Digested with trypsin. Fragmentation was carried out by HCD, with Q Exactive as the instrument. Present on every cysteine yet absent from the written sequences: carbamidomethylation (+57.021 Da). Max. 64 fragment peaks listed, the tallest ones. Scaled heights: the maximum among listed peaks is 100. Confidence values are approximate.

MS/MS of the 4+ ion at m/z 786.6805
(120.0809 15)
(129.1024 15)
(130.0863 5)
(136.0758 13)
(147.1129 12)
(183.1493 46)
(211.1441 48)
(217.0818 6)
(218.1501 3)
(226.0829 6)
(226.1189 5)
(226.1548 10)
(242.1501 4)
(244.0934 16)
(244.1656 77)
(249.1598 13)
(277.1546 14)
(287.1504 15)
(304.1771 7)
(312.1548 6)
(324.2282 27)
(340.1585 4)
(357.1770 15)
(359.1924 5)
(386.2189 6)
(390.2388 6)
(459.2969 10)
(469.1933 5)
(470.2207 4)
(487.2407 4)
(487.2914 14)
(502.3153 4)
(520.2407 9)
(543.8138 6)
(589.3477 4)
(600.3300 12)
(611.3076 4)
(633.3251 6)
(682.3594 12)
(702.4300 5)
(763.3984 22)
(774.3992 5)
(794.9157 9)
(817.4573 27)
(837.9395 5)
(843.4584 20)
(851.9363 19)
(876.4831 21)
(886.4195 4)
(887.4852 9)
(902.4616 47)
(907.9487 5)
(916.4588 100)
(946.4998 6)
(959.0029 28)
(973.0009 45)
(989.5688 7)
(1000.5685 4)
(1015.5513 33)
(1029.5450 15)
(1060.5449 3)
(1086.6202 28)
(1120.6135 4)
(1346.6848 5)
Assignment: FRVVSLDENFRPQNELIPLLYIQDPK (0.99)
Molecular formula: C145H227N37O41; Monoisotopic mass: 3142.6815 Da; Error: +3.6 ppm; Intensity explained: 79%; Cleavages seen: 20 of 25; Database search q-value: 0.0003; Order taken from the database: F1-R2, F10-R11, P12-Q13, I22-Q23
Marked peaks: 147.1129 [y1+]; 244.1656 [y2+]; 359.1924 [y3+]; 600.3300 [y5+]; 763.3984 [y6+]; 876.4831 [y7+]; 989.5688 [y8+]; 1086.6202 [y9+]; 543.8138 [y9++]; 304.1771 [b2+]; 502.3153 [b4+]; 589.3477 [b5+]; 702.4300 [b6+]; 817.4573 [b7+]; 946.4998 [b8+]; 1060.5449 [b9+]; 682.3594 [b11++]; 794.9157 [b13++]; 851.9363 [b14++]; 916.4588 [b15++]; 611.3076 [b15+++]; 973.0009 [b16++]; 1029.5450 [b17++]; 129.1024 [y1-H2O+]; 130.0863 [y1-NH3+]; 226.1548 [y2-H2O+]; 470.2207 [y4-NH3+]; 287.1504 [b2-NH3+]; 386.2189 [b3-NH3+]; 1346.6848 [b11-NH3+]; 907.9487 [b15-NH3++]; 183.1493 [int(IP-CO)]; 211.1441 [int(IP)]; 226.0829 [int(EN-H2O)]; 226.1189 [int(PQ)]; 242.1501 [int(IQ)]; 244.0934 [int(EN)]; 249.1598 [int(LY-CO)]; 277.1546 [int(LY)]; 324.2282 [int(LIP)]; 357.1770 [int(NEL)]; 390.2388 [int(LLY)]; 487.2914 [int(PLLY)]; 520.2407 [int(YIQD)]; 120.0809 [imm. F]; 136.0758 [imm. Y]